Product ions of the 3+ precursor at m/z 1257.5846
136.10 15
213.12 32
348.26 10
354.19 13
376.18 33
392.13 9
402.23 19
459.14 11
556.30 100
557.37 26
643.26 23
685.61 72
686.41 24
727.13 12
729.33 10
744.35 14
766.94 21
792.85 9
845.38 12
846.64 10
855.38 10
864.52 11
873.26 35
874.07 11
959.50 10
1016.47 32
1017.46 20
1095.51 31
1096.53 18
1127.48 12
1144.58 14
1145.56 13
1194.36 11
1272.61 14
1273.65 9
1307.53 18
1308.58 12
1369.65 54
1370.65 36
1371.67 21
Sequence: SSGNYAGSRTNPDYLGSLGEPDYPGAQGNTTSPGPSAK
Match confidence: 90%
Mods: none
Molecular formula: C159H240N46O61
Explained intensity: 76%
Bond coverage: 17 of 37
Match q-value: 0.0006
Labelled peaks:
136.10 15 imm. Y
213.12 32 ?
348.26 10 ?
354.19 13 ?
376.18 33 ?
392.13 9 ?
402.23 19 y4
459.14 11 y5
556.30 100 y6
557.37 26 y6 M+1
643.26 23 y7
685.61 72 y15^2
686.41 24 ?
727.13 12 ?
729.33 10 ?
744.35 14 y8
766.94 21 y16^2
792.85 9 b15^2
845.38 12 y9
846.64 10 ?
855.38 10 ?
864.52 11 b17^2
873.26 35 y18^2
874.07 11 ?
959.50 10 y10
1016.47 32 y11
1017.46 20 y11 M+1
1095.51 31 b11
1096.53 18 b11 M+1
1127.48 12 y12-NH3
1144.58 14 y12
1145.56 13 y12 M+1
1194.36 11 ?
1272.61 14 y14
1273.65 9 y14 M+1
1307.53 18 b13
1308.58 12 b13 M+1
1369.65 54 y15
1370.65 36 y15 M+1
1371.67 21 ?

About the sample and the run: Derived from Sus scrofa domesticus. The study asks which proteins in seminal plasma extracellular vesicles relate to sperm motility in boars. Eight Duroc boars were split into high and low sperm motility groups (four each), and vesicle proteomes were compared by label-free LC-MS/MS alongside whole-transcriptome sequencing. Extracellular vesicles isolated by differential ultracentrifugation and 0.22 µm filtration; lysed in 8 M urea, trypsin digested; nano-LC C18 75 min gradient on UltiMate 3000 coupled to Orbitrap Fusion Lumos, positive mode, data-dependent acquisition. The sample: strain: Duroc; material: seminal plasma extracellular vesicles; method: nano-LC C18, Orbitrap Fusion Lumos, positive mode, data-dependent acquisition. Protease: trypsin. Method used for fragmentation: HCD. MS2 resolution: low (0.5 m/z tolerance).